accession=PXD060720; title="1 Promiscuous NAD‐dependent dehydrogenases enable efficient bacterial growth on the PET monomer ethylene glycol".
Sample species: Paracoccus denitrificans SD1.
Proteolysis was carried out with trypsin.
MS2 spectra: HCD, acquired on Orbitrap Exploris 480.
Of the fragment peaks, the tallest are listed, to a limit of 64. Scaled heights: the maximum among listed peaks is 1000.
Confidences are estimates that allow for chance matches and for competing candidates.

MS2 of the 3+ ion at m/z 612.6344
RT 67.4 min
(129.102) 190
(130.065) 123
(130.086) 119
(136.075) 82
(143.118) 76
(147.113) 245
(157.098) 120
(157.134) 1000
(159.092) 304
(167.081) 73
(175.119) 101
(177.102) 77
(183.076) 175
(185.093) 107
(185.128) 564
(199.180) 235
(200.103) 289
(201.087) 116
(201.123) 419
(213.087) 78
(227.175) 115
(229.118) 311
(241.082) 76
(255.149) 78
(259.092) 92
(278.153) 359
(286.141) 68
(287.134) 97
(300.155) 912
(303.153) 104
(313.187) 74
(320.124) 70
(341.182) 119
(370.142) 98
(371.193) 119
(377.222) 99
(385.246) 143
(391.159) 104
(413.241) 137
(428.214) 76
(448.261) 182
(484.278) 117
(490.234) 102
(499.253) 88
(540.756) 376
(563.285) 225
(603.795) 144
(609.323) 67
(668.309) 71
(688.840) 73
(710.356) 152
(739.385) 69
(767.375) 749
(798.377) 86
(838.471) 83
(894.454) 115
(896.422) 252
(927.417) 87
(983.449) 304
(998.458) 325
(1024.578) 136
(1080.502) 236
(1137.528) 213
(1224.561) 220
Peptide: ALDIAQSGPSEGFDAVMK [firm, 99%]
Modified residues: none; Elemental formula: C79H126N20O28S; Mass error: +2.3 ppm; Matched intensity: 70%; Bond coverage: 16 of 17; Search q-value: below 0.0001; Observed mass: 1834.881 Da; Residues the ladder does not order: A1-L2
Matched peaks:
* 129.10 = y1-H2O
* 130.09 = y1-NH3
* 147.11 = y1
* 157.10 = internal PS-CO
* 157.13 = a2
* 167.08 = internal PS-H2O
* 185.09 = internal PS
* 185.13 = b2
* 200.10 = internal AQ
* 201.12 = internal LD-CO
* 229.12 = internal LD
* 278.15 = y2
* 286.14 = internal DAV
* 287.13 = internal AQS
* 300.16 = b3
* 313.19 = internal IAQ
* 320.12 = internal GFD
* 377.22 = y3
* 385.25 = a4
* 391.16 = internal GFDA
* 413.24 = b4
* 428.21 = internal DIAQ
* 448.26 = y4
* 484.28 = b5
* 540.76 = y10++
* 563.29 = y5
* 710.36 = y6
* 767.38 = y7
* 896.42 = y8
* 983.45 = y9
* 1080.50 = y10
* 1137.53 = y11
* 1224.56 = y12